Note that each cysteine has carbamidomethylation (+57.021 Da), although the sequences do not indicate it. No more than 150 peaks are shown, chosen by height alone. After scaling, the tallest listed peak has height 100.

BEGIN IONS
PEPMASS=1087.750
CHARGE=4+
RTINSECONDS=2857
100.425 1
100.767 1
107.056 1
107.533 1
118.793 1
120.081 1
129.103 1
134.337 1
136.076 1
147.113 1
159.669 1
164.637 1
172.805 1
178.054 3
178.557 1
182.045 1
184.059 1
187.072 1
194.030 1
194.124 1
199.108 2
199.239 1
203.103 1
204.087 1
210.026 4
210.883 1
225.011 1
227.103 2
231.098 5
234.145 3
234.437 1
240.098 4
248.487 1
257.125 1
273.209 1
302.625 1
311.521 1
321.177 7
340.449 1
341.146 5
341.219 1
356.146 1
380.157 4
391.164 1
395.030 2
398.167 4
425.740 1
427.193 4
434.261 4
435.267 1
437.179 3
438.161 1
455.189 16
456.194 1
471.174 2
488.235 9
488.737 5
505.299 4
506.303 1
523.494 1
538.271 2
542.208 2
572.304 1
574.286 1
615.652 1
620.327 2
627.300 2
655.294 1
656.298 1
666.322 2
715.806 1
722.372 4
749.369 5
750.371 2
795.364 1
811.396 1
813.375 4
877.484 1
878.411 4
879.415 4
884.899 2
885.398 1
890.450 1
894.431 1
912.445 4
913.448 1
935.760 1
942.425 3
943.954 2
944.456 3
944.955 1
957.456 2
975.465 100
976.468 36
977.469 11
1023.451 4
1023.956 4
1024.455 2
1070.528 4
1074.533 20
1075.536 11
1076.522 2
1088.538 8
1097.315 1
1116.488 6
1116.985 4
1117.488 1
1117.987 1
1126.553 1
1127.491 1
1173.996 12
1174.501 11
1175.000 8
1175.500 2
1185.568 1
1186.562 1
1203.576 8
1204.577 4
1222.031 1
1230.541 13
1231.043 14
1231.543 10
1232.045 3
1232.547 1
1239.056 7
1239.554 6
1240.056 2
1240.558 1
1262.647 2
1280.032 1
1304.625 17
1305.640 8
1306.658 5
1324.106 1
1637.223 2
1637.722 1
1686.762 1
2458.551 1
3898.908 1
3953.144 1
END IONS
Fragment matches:
y1+ +K 147.113
y2+ +S 234.145
y3+ +S 321.177
y4+ +L 434.261
y5+ +A 505.299
y6+ +D 620.327
y7+ +E 749.369
y8+ +E 878.411
y9+ +P 975.465
y9++ 488.235
y10+ +V 1074.533
y11+ +E 1203.576
y12+ +T 1304.625
y1-H2O+ 129.103
y9-H2O+ 957.456
y11-H2O+ 1185.568
GE internal 187.072
PE-CO internal 199.108
TE-CO internal 203.103
PE internal 227.103
TE internal 231.098
PEE internal 356.146
PEED internal 471.174
PEEDA internal 542.208
PEEDAL internal 655.294
imm. Y 136.076
y4+ iso1 435.267
y9++ iso1 488.737
y5+ iso1 506.303
y7+ iso1 750.371
y8+ iso1 879.415
y9+ iso1 976.468
y9+ iso2 977.469
y10+ iso1 1075.536
y11-H2O+ iso1 1186.562
y11+ iso1 1204.577
Suggested sequence: [+43.0058]-EQRYRLNTNQGEYEREDNYGEDIKTEVPEEDALSSK (strong)
Intensity explained: 51%
Bond coverage: 12 of 35
Protein match: Tetratricopeptide repeat protein 14 (TTC14, Q96N46)
Protein positions: 700-735
Taxon: Homo sapiens
Measured neutral mass: 4346.971 Da
Residues whose order the peaks leave open: E1-K24

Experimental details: Material from Homo sapiens was analysed. The sample: strain: U2OS; material: cells; method: Q Exactive HF; fraction: F1. MS/MS fragmentation: HCD.